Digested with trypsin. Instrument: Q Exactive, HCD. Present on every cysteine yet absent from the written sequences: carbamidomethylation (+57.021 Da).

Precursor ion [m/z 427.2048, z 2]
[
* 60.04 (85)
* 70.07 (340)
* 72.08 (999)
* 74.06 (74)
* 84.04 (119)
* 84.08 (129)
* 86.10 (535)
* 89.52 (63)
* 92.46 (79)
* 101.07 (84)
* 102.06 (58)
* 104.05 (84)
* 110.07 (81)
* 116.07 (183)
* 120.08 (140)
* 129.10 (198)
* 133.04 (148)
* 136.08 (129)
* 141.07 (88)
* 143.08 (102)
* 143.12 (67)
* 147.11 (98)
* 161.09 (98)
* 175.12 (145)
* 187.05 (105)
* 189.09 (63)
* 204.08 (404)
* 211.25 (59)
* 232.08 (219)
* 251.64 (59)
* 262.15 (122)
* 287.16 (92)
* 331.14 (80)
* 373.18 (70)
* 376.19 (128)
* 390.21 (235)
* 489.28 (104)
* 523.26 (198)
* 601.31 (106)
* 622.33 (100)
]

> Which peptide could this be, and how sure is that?
CAVFSNR
Confidence: firm, 98%

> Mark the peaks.
60.04 immonium S; 72.08 immonium V; 120.08 immonium F; 133.04 a1; 175.12 y1; 204.08 a2; 232.08 b2; 331.14 b3; 376.19 y3; 523.26 y4; 622.33 y5

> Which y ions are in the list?
y1, y3, y4 and y5.

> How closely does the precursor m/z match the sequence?
m/z calculated: 427.2029. Resulting error: +4.5 ppm.

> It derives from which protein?
Peroxidase 59 (PER59, Q39034, Arabidopsis thaliana), residues 200 to 206 (other genes whose proteins hold it: 4).

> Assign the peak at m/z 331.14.
The signal at m/z 331.14 corresponds to b3, namely the first 3 residues (CAV), charge 1+.